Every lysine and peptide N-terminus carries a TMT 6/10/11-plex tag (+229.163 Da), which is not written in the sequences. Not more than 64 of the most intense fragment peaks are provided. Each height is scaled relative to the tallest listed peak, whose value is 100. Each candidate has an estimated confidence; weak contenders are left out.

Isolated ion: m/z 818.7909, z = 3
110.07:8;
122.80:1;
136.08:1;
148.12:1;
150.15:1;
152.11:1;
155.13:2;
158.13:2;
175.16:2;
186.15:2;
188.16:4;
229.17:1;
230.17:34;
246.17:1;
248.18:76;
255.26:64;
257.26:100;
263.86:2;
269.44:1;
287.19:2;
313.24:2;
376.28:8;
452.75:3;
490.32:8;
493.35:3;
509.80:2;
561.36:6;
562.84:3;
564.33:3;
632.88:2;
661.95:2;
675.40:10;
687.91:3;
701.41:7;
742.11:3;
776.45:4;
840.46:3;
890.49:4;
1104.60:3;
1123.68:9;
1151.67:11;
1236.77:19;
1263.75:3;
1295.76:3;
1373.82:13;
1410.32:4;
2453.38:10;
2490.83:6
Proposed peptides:
  TKGSMSTIHYNTNANK: very strong, 99%
Modified residues: only the fixed ones | Theoretical neutral mass: 2453.3305 Da | Precursor error: +8.3 ppm | Protein match: p54 protein (p54, O49927) | Residues: 332-347 | Precursor neutral mass: 2453.351 Da
Fragment ions: 110.07 immonium H, 136.08 immonium Y, 230.17 whole tag, 376.28 y1, 490.32 y2, 561.36 y3, 675.40 y4, 776.45 y5, 890.49 y6

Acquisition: Material from Lathyrus oleraceus subsp. oleraceus was analysed. Experimental condition: material: seed protein isolate. Protease: trypsin. Measurements were performed with Q Exactive as the instrument.